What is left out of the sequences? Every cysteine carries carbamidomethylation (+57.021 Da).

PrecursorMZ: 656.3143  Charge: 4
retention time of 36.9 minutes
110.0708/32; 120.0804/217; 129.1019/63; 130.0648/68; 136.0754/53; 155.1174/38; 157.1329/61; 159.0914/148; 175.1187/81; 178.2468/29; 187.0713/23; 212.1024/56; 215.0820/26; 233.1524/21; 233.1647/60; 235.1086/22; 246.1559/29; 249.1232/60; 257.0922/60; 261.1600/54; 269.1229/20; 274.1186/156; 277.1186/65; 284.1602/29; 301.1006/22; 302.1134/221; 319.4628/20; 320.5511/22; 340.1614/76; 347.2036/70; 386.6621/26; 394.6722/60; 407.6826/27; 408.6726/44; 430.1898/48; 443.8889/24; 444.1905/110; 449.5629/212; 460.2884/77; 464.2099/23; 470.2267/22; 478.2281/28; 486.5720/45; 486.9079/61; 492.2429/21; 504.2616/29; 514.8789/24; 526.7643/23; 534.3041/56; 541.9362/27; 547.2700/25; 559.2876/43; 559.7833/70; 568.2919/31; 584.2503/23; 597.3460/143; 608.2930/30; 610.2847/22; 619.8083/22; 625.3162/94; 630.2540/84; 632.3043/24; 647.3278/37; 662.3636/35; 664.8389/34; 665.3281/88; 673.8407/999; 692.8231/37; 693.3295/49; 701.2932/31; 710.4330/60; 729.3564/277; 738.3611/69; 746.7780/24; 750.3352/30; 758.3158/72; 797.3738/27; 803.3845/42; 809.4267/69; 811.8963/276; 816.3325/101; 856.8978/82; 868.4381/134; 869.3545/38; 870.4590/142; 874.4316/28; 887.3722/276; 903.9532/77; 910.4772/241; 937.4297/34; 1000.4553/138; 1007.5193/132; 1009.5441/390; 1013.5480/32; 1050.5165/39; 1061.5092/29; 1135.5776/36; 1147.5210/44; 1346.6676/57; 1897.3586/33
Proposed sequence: (+26)-EKGECWAIFEPNQHCIHITAR
Conf.: likely
Peak labels:
mz,ion
175.1187,y1
246.1559,y2
347.2036,y3
460.2884,y4
597.3460,y5
710.4330,y6
870.4590,y7
1007.5193,y8
504.2616,y8 2+
1135.5776,y9
568.2919,y9 2+
625.3162,y10 2+
1346.6676,y11
673.8407,y11 2+
449.5629,y11 3+
738.3611,y12 2+
811.8963,y13 2+
868.4381,y14 2+
903.9532,y15 2+
284.1602,b2
470.2267,b4
630.2540,b5
816.3325,b6
408.6726,b6 2+
887.3722,b7
444.1905,b7 2+
1000.4553,b8
1147.5210,b9
559.2876,y9-H2O 2+
559.7833,y9-NH3 2+
664.8389,y11-H2O 2+
665.3281,y11-NH3 2+
729.3564,y12-H2O 2+
803.3845,y13-NH3 2+
869.3545,b7-H2O
187.0713,GE internal
212.1024,PN internal
233.1647,IF-CO internal
249.1232,FE-CO internal
261.1600,IF internal
277.1186,FE internal
340.1614,PNQ internal
750.3352,PNQHCI internal
110.0708,Imm-H
120.0804,Imm-F
159.0914,Imm-W

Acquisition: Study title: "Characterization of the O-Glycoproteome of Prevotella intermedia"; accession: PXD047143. Sampled organism(s): Prevotella intermedia ATCC 25611 = DSM 20706. Experimental condition: strain: ATCC 25611. Proteins were cut into peptides with trypsin. What were the spectra measured on? Orbitrap Fusion Lumos.